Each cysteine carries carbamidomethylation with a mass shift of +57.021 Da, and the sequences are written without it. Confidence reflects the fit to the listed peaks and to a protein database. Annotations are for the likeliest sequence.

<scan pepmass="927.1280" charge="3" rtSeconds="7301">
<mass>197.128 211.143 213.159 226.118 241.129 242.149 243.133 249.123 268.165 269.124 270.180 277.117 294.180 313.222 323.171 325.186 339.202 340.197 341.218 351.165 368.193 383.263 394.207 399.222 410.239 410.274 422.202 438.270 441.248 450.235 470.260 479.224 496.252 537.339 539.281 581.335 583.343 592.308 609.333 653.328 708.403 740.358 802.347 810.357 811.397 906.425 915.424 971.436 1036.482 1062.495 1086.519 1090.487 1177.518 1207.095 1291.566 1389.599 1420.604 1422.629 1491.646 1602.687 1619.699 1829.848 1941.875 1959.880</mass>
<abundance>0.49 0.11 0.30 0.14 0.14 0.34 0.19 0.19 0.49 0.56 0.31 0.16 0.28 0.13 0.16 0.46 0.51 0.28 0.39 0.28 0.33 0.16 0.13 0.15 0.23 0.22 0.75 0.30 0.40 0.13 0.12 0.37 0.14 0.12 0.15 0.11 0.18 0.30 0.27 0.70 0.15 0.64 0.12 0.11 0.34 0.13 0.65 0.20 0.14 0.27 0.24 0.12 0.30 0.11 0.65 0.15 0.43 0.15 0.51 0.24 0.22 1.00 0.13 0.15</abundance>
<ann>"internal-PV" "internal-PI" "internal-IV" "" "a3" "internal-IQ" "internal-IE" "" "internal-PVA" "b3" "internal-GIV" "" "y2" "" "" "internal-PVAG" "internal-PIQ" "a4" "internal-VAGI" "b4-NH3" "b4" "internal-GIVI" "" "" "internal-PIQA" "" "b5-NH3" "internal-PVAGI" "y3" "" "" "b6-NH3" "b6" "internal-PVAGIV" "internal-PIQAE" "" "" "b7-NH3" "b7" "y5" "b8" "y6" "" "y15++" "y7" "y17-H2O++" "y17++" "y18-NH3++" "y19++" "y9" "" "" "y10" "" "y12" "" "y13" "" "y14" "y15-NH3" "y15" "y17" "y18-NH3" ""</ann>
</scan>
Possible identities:
1) GNPVAGIVIEPIQAEGGDNHASPDFFK (prob. 0.99)
PTMs: none | Share of listed intensity explained: 85% | Bonds covered: 17 of 26 | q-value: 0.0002 | From protein: 4-aminobutyrate aminotransferase, mitochondrial (ABAT, A0A671UYV3) | Protein positions: 284-310 | Organism: Sparus aurata | Precursor neutral mass: 2778.362 Da | Order not shown by the fragments: G1-P3, A5-G6, I9-E10, P11-I12, N19-H20, P23-D24, F26-K27

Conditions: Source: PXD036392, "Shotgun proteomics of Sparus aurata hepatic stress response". Derived from Sparus aurata. Proteolysis: trypsin. The experiment used Q Exactive as its mass spectrometer.